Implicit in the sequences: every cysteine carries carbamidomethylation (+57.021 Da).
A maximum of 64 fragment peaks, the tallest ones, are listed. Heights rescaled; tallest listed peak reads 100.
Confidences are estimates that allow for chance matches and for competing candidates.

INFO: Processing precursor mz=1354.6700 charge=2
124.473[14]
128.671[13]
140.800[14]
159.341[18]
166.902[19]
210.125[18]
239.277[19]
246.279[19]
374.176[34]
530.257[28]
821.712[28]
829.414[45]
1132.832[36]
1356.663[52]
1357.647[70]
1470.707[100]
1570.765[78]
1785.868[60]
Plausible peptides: {"YPEFTSSLTLVNPTSIEGELPEER": "60%"}
Measured neutral mass: 2707.325 Da
What each peak is:
* 1470.707 = y13
* 1356.663 = y12
* 829.414 = y7
* 530.257 = y4

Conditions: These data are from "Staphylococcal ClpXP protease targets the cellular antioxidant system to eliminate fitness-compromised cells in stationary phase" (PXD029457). Sample source (organism): Staphylococcus aureus. The enzyme used for digestion was trypsin. The peptides were measured on Orbitrap Fusion Lumos.